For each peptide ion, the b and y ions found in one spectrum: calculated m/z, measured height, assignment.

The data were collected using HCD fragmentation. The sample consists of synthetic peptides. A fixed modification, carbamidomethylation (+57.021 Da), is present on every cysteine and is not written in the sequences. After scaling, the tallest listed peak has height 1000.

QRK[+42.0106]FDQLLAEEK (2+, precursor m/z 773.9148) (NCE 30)
147.113(660) <y1>
276.155(1000) <y2>
405.198(420) <y3>
423.217(640) <b6^2>
455.272(110) <b3>
476.235(900) <y4>
479.759(780) <b7^2>
536.301(410) <b8^2>
571.819(210) <b9^2>
589.319(320) <y5>
636.341(60) <b10^2>
702.403(60) <y6>
717.368(830) <b5>
830.462(140) <y7>
845.426(470) <b6>
958.510(970) <b7>
1071.595(950) <b8>
1092.557(40) <y9>
1142.632(790) <b9>
1271.674(930) <b10>
1400.717(450) <b11>

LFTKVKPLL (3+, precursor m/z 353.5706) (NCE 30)
132.102(580) <y1>
245.186(150) <y2>
261.160(140) <b2>
342.239(1000) <y3>
349.252(300) <y6^2>
399.776(330) <y7^2>
407.763(200) <b7^2>
464.305(170) <b8^2>
470.334(500) <y4>
473.310(440) <y8^2>
569.402(450) <y5>
697.497(410) <y6>
798.545(170) <y7>
814.519(240) <b7>

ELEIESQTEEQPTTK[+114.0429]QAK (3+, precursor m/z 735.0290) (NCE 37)
147.113(80) <y1>
218.150(60) <y2>
243.134(440) <b2>
346.208(100) <y3>
372.177(200) <b3>
444.251(100) <y7^2>
485.261(30) <b4>
588.346(200) <y4>
614.303(20) <b5>
689.394(190) <y5>
701.335(10) <b6>
790.442(140) <y6>
887.495(1000) <y7>
1015.553(50) <y8>
1144.596(110) <y9>
1273.638(60) <y10>
1374.686(80) <y11>

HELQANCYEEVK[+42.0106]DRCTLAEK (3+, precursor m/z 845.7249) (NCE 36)
147.113(340) <y1>
267.109(1000) <b2>
276.155(190) <y2>
347.193(190) <y3>
380.193(220) <b3>
427.185(60) <b7^2>
460.277(60) <y4>
508.251(190) <b4>
579.289(60) <b5>
693.331(120) <b6>
853.362(110) <b7>
877.456(130) <y7>
978.943(30) <y15^2>
992.483(120) <y8>
1014.462(40) <y16^2>
1038.449(40) <b16^2>
1162.589(210) <y9>
1261.657(130) <y10>
1390.699(50) <y11>
1519.742(60) <y12>

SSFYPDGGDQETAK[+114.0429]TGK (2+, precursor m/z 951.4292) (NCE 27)
147.113(10) <y1>
175.071(10) <b2>
204.134(50) <y2>
305.182(120) <y3>
322.140(290) <b3>
485.203(80) <b4>
547.320(70) <y4>
582.256(10) <b5>
603.291(30) <y11^2>
618.357(50) <y5>
660.805(20) <y12^2>
709.331(1000) <y13^2>
719.405(70) <y6>
790.863(380) <y14^2>
848.447(40) <y7>
864.397(40) <y15^2>
907.913(10) <y16^2>
976.506(70) <y8>
1091.533(30) <y9>
1148.554(50) <y10>
1205.576(150) <y11>
1320.603(80) <y12>
1417.655(830) <y13>
1580.719(30) <y14>

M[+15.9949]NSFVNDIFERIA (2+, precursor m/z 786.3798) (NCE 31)
262.086(860) <b2>
349.118(440) <b3>
359.240(240) <y3>
488.283(270) <y4>
496.186(110) <b4>
595.254(80) <b5>
635.351(600) <y5>
685.314(70) <b11^2>
748.435(310) <y6>
863.462(280) <y7>
977.505(1000) <y8>
1076.573(720) <y9>
1223.642(500) <y10>
1310.674(420) <y11>

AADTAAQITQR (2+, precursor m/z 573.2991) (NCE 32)
143.081(240) <b2>
175.119(90) <y1>
258.108(190) <b3>
303.178(80) <y2>
359.156(190) <b4>
404.225(290) <y3>
430.193(110) <b5>
444.749(10) <y8^2>
501.230(50) <b6>
517.309(280) <y4>
645.368(460) <y5>
716.405(1000) <y6>
787.442(580) <y7>
888.490(260) <y8>
1003.517(300) <y9>
1074.554(20) <y10>

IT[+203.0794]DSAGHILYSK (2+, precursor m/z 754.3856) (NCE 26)
147.113(190) <y1>
234.145(640) <y2>
397.208(270) <y3>
510.292(270) <y4>
545.780(790) <y10^2>
817.457(710) <y7>
975.526(750) <y9>
1090.553(1000) <y10>

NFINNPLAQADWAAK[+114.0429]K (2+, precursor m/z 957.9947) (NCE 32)
147.113(150) <y1>
262.119(1000) <b2>
375.203(830) <b3>
389.251(500) <y2>
460.288(460) <y3>
489.246(130) <b4>
531.325(360) <y4>
603.289(120) <b5>
656.854(160) <y11^2>
717.404(470) <y5>
832.431(310) <y6>
903.468(380) <y7>
1031.527(300) <y8>
1102.564(620) <y9>
1215.648(150) <y10>
1312.701(950) <y11>
1426.744(120) <y12>
1540.787(190) <y13>

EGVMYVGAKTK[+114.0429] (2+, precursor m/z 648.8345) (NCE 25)
187.071(120) <b2>
261.156(70) <y1>
286.140(330) <b3>
362.203(120) <y2>
417.180(120) <b4>
440.748(10) <y7^2>
490.298(100) <y3>
506.268(50) <y8^2>
555.802(20) <y9^2>
561.336(120) <y4>
580.244(150) <b5>
584.313(10) <y10^2>
618.357(1000) <y5>
679.312(100) <b6>
717.425(730) <y6>
880.489(550) <y7>
1011.529(360) <y8>
1036.513(80) <b10>

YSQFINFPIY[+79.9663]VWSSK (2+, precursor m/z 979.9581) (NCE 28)
147.113(20) <y1>
234.145(50) <y2>
251.103(30) <b2>
321.177(110) <y3>
379.161(210) <b3>
507.256(220) <y4>
526.230(270) <b4>
530.249(30) <y8^2>
606.325(140) <y5>
639.314(80) <b5>
753.357(60) <b6>
849.354(120) <y6>
900.425(90) <b7>
962.438(50) <y7>
1059.491(1000) <y8>
1206.559(360) <y9>
1320.602(470) <y10>
1433.687(180) <y11>
1580.755(80) <y12>

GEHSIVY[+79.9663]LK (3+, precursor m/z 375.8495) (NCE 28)
130.602(10) <y2^2>
147.113(370) <y1>
260.197(250) <y2>
301.651(20) <y4^2>
324.130(120) <b3>
411.162(210) <b4>
503.227(1000) <y3>
524.246(120) <b5>
602.295(300) <y4>
623.315(40) <b6>
715.379(10) <y5>
802.411(30) <y6>

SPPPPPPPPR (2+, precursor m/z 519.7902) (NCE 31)
185.092(340) <b2>
282.145(140) <b3>
282.169(100) <y5^2>
330.695(410) <y6^2>
379.221(480) <y7^2>
427.748(1000) <y8^2>
466.277(70) <y4>
476.274(180) <y9^2>
563.330(130) <y5>
660.383(430) <y6>
757.436(560) <y7>
854.488(860) <y8>